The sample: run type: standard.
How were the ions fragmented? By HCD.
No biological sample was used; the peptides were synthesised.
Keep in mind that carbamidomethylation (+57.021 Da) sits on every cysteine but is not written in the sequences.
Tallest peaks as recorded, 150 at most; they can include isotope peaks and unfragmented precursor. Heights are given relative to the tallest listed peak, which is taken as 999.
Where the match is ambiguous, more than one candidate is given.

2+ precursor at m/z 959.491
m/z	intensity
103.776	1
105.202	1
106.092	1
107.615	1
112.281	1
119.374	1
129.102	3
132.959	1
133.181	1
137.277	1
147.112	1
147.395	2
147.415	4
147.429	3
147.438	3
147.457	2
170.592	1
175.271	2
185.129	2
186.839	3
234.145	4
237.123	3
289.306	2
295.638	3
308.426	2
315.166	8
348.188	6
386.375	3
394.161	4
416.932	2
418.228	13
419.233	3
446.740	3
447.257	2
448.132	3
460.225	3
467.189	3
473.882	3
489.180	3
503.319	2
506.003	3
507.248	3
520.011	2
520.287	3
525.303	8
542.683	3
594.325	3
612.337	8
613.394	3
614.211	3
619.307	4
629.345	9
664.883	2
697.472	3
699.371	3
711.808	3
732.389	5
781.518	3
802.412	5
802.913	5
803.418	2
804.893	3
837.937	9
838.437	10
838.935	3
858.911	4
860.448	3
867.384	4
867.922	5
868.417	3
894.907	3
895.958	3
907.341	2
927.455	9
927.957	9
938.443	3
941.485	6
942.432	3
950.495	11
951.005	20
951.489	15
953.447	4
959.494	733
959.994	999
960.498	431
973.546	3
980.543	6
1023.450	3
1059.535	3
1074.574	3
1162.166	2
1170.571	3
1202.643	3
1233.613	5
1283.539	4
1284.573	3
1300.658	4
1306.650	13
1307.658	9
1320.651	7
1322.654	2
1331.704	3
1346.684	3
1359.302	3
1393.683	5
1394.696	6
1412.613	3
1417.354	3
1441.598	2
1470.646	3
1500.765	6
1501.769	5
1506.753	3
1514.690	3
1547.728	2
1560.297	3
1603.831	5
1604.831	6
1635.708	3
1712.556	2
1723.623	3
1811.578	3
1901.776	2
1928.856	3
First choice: KDAPISPASIASSSSTPSSK (prob. 90%)
Modifications: none
Chemical formula: C80H136N22O32
Calculated monoisotopic mass: 1916.9691 Da
Intensity explained: 89%
Precursor neutral mass: 1916.967 Da
Order taken from the database: K1-D2, P4-I5, P7-I10, A11-T16, P17-S18
Assigned peaks:
147.11: y1
234.15: y2
418.23: y4
938.44: y10
1306.65: y14
1393.68: y15
1603.83: y17
802.41: y17(2+)
837.94: y18(2+)
315.17: b3
525.30: b5
612.34: b6
980.54: b10
1500.77: b16
129.10: y1-H2O
594.33: b6-H2O
950.50: prec-H2O(2+)
959.49: prec(2+)
419.23: y4+i
802.91: y17(2+)+i
803.42: y17(2+)+2i
838.44: y18(2+)+i
838.94: y18(2+)+2i
951.01: prec-H2O(2+)+i
959.99: prec(2+)+i
960.50: prec(2+)+2i
1307.66: y14+i
1394.70: y15+i
1501.77: b16+i
1604.83: y17+i